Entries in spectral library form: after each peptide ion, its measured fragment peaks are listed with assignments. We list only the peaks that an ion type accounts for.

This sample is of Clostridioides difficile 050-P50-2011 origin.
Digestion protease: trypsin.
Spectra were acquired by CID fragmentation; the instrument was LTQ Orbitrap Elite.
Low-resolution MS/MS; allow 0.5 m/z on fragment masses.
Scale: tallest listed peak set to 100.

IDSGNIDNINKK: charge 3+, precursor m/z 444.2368
201.10 = 3 "a2",
229.12 = 8 "b2",
308.87 = 3 "y5^2",
508.49 = 3 "y9^2",
552.01 = 100 "y10^2",
600.55 = 36 "b6 or y11-H2O^2",
609.55 = 85 "y11^2"
Conf.: 99%

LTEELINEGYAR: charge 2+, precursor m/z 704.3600
246.19 = 9 "y2",
326.39 = 6 "b3-H2O",
409.40 = 20 "y3",
410.34 = 5 "y3 iso1",
455.31 = 9 "b4-H2O",
466.32 = 42 "y4",
467.19 = 14 "y4 iso1",
473.20 = 22 "b4",
558.35 = 20 "a5",
586.34 = 35 "b5",
587.43 = 17 "b5 iso1",
595.38 = 24 "y5",
596.51 = 9 "y5 iso1",
597.58 = 16 "y10^2",
681.38 = 52 "b6-H2O",
682.53 = 13 "b6-H2O iso1",
695.67 = 50 "precursor-H2O^2",
709.42 = 15 "y6",
710.42 = 8 "y6 iso1",
796.56 = 7 "b7-NH3",
813.54 = 8 "b7",
822.49 = 100 "y7",
823.54 = 28 "y7 iso1",
917.62 = 5 "y8-H2O",
924.53 = 5 "b8-H2O",
925.58 = 9 "b8-NH3",
935.56 = 36 "y8",
936.67 = 16 "y8 iso1",
942.48 = 16 "b8",
982.56 = 16 "b9-NH3",
999.59 = 18 "b9",
1064.73 = 22 "y9",
1065.75 = 10 "y9 iso1",
1162.74 = 11 "b10",
1193.74 = 19 "y10",
1194.72 = 11 "y10 iso1",
1233.75 = 7 "b11"
Conf.: 99%

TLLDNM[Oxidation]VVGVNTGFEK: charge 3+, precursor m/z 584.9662
426.39 = 17 "y8^2",
451.89 = 85 "b8^2",
475.88 = 52 "y9^2",
525.23 = 34 "y10^2",
695.28 = 50 "y6",
713.59 = 24 "y13^2",
770.25 = 51 "y14^2",
794.46 = 22 "y7",
803.52 = 71 "b7 or b15^2",
851.38 = 100 "y8",
852.43 = 41 "y8 iso1",
950.57 = 25 "y9",
959.58 = 22 "b9",
960.56 = 17 "b9 iso1"
Conf.: 99%

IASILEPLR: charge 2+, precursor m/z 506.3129
175.17 = 3 "y1",
185.15 = 6 "b2",
272.18 = 38 "b3",
385.29 = 18 "y3 or b4",
497.36 = 100 "precursor-H2O^2",
627.45 = 14 "y5 or b6",
722.52 = 34 "y6-H2O",
740.58 = 14 "y6"
Conf.: 95%

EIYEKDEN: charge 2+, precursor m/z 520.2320
215.13 = 7 "a2",
225.12 = 4 "b2-H2O",
243.05 = 7 "b2",
262.16 = 6 "y2",
377.22 = 5 "y3",
388.16 = 34 "b3-H2O",
389.29 = 6 "b3-H2O iso1",
399.27 = 100 "y6^2",
487.27 = 8 "y4-H2O",
505.24 = 66 "y4",
506.37 = 10 "y4 iso1",
511.19 = 74 "precursor-H2O^2",
634.33 = 39 "y5",
635.33 = 10 "y5 iso1",
646.37 = 2 "b5-NH3",
779.34 = 10 "y6-H2O",
797.34 = 49 "y6",
798.39 = 13 "y6 iso1",
889.33 = 55 "b7-H2O",
890.50 = 18 "b7-H2O iso1",
907.46 = 7 "b7",
908.44 = 2 "b7 iso1"
Conf.: 99%

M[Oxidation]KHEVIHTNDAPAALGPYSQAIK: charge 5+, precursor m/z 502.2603
260.24 = 3 "y2",
403.90 = 85 "y7^2",
432.39 = 56 "y8^2",
459.41 = 4 "y4",
487.66 = 35 "b13^3",
488.91 = 12 "y9^2",
511.40 = 62 "b14^3",
546.41 = 8 "y5",
549.26 = 15 "b15^3",
568.13 = 32 "b16^3",
647.04 = 31 "b11^2",
709.61 = 11 "y6",
731.10 = 56 "b13^2",
766.65 = 100 "b14^2",
806.50 = 29 "y7",
807.59 = 11 "y7 iso1",
863.56 = 12 "y8",
864.61 = 4 "y8 iso1"
Conf.: 98%